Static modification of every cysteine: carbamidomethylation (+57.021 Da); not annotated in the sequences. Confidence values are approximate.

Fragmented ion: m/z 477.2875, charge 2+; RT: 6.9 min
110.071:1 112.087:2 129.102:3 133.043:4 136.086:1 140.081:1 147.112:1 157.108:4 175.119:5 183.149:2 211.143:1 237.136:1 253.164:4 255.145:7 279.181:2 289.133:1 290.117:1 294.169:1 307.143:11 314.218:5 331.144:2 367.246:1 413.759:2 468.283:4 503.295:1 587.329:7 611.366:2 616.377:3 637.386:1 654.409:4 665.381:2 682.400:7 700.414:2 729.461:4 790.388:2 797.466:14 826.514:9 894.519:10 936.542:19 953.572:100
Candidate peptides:
- RPLPFAPR, 0.99
Mods: none
Molecular formula: C45H72N14O9
Monoisotopic mass: 952.5607 Da
Mass error: -0.2 ppm
Explained intensity: 64%
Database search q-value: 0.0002
Order not shown by the fragments: P4-F5
Identified fragments:
110.071 1 ?
112.087 2 imm R-NH3
129.102 3 ?
133.043 4 ?
136.086 1 ?
140.081 1 ?
147.112 1 ?
157.108 4 y1-H2O+
175.119 5 y1+
183.149 2 ?
211.143 1 ?
237.136 1 b2-NH3+
253.164 4 ?
255.145 7 y2-NH3+
279.181 2 ?
289.133 1 ?
290.117 1 ?
294.169 1 y5++
307.143 11 ?
314.218 5 ?
331.144 2 ?
367.246 1 b3+
413.759 2 ?
468.283 4 parent-H2O++
503.295 1 ?
587.329 7 y5+
611.366 2 b5+
616.377 3 ?
637.386 1 ?
654.409 4 a6+
665.381 2 b6-NH3+
682.400 7 b6+
700.414 2 y6+
729.461 4 ?
790.388 2 ?
797.466 14 y7+
826.514 9 ?
894.519 10 ?
936.542 19 ?
953.572 100 parent+

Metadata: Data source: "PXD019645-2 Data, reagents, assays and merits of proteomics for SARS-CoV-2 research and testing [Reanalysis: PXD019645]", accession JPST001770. Protease used: trypsin. The instrument was Orbitrap Fusion Lumos.